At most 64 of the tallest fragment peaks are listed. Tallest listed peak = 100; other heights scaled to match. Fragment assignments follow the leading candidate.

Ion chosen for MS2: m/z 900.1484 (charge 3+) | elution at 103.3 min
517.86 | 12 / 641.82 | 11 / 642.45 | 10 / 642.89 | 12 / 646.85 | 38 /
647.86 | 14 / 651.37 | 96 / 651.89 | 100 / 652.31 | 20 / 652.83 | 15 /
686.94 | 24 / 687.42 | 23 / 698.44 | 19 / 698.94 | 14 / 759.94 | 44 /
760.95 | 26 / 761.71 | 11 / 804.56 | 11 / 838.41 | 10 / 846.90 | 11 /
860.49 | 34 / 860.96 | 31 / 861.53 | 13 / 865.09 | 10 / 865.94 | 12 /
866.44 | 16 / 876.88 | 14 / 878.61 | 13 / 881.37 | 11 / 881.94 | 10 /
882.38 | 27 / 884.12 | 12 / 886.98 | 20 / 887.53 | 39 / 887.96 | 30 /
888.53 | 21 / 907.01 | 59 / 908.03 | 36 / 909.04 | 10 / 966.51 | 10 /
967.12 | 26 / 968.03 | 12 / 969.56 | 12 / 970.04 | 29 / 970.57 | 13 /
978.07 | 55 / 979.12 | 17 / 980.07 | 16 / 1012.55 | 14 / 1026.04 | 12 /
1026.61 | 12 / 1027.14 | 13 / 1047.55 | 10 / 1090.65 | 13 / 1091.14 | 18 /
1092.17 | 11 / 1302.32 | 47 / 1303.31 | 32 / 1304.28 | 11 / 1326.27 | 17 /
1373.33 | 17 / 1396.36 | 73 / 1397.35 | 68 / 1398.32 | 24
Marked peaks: 517.86 is y4, 646.85 is y5 +E, 759.94 is y6 +I, 907.01 is y7 +F, 978.07 is y8 +A, 1091.14 is y9 +L, 1302.32 is y11 +PN, 651.89 is y11 2+, 1373.33 is y12 +A, 686.94 is y12 2+, 866.44 is y15 2+ +DGW, 967.12 is b8, 1396.36 is b12, 698.44 is b12 2+, 860.49 is b15 2+ +PNL, 969.56 is b17 2+ +AF, 1026.61 is b18 2+ +I, 1090.65 is b19 2+ +E, 647.86 is y5 iso1, 760.95 is y6 iso1, 908.03 is y7 iso1, 968.03 is b8 iso1, 1092.17 is y9 iso1, 1303.31 is y11 iso1, 1397.35 is b12 iso1
Top hit: LYDLVHLLDGWAPNLAFIETELR (prob. 0.90)
Modified residues: none
Matched intensity: 54%
Species: Homo sapiens
Neutral mass: 2697.423 Da

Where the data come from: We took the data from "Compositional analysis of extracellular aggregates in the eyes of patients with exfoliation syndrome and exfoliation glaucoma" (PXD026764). In terms of species, the sample is from Homo sapiens. Recorded for this sample: material: lens capsule; fraction: 29% acetonitrile elution step. Digestion protease: trypsin. Spectra from Orbitrap Fusion, fragmentation method CID. Fragment m/z values are accurate only to about 0.5.